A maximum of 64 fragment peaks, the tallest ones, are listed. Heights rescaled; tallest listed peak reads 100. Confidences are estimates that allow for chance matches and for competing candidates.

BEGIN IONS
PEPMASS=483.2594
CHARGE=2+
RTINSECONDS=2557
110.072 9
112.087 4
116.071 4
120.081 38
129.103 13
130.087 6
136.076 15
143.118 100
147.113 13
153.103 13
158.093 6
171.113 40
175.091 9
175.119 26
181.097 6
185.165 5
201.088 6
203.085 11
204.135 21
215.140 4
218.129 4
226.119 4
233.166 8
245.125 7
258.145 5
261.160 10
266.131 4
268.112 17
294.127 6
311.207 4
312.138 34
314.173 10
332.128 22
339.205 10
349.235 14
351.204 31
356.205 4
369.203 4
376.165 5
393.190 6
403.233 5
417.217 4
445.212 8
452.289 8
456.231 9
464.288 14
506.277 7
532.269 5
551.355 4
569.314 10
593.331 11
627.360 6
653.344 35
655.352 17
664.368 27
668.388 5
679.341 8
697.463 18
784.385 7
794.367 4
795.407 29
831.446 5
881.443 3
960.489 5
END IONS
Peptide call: AVMAELFGK (high, 99%)
Formula: C44H72N10O12S
Calculated mass: 964.5052 Da
Backbone bonds with an ion: 7 of 8
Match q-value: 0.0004
Order taken from the database: A1-V2
Peak labels:
| m/z | ion |
|---|---|
| 147.11 | y1 |
| 204.14 | y2 |
| 351.20 | y3 |
| 464.29 | y4 |
| 593.33 | y5 |
| 664.37 | y6 |
| 795.41 | y7 |
| 171.11 | b2 |
| 129.10 | y1-H2O |
| 130.09 | y1-NH3 |
| 153.10 | b2-H2O |
| 143.12 | a2 |
| 175.09 | internal MA-CO |
| 201.09 | internal AE |
| 203.09 | internal MA |
| 233.17 | internal LF-CO |
| 261.16 | internal LF |
| 314.17 | internal AEL |
| 332.13 | internal MAE |
| 445.21 | internal MAEL |
| 120.08 | F immonium |
Further peaks fit a co-eluting peptide: MSAVVEYVLSGHR/3 at m/z 483.25, with y1 175.12, y3 369.20, y4 456.23, y5 569.31, y6 668.39, y7 831.45, y8 960.49

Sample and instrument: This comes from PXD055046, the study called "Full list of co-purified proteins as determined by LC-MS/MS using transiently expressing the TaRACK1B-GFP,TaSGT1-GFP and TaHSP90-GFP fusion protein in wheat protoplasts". Source organism: Triticum aestivum. Experimental condition: material: protoplasts; genotype: transient expression of TaSGT1-GFP; treatment: bait TaSGT1-GFP; time: 16 h after transfection; extract: immunoprecipitation eluate. Proteins were proteolysed with trypsin. The experiment used HCD for fragmentation.